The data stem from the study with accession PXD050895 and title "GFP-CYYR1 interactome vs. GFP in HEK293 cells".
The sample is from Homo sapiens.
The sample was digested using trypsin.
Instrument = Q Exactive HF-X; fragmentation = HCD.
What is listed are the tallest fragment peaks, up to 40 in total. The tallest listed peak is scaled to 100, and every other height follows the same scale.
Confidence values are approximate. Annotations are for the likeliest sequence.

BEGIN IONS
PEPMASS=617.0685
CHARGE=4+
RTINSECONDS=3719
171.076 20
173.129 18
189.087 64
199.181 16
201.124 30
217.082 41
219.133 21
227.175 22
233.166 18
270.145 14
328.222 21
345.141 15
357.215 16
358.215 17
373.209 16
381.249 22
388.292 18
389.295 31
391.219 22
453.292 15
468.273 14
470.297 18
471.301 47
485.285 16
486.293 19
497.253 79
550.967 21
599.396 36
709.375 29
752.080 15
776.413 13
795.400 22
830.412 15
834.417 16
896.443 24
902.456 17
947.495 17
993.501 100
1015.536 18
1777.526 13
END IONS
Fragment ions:
189.087 → a2
217.082 → b2
345.141 → b3
497.253 → y8^2
776.413 → b14-H2O^2
896.443 → y7
993.501 → y8
ID: SEQLTDRSEISLLPSDIDRYK
Reliability: 90%
Precursor mass error: +0.1 ppm
Explained intensity: 33%
Bond coverage: 4 of 20
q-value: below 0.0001
Source protein: Glycerol-3-phosphate dehydrogenase, mitochondrial (GPD2, P43304)
Residues whose order the peaks leave open: S1-E2, L4-L13, S15-K21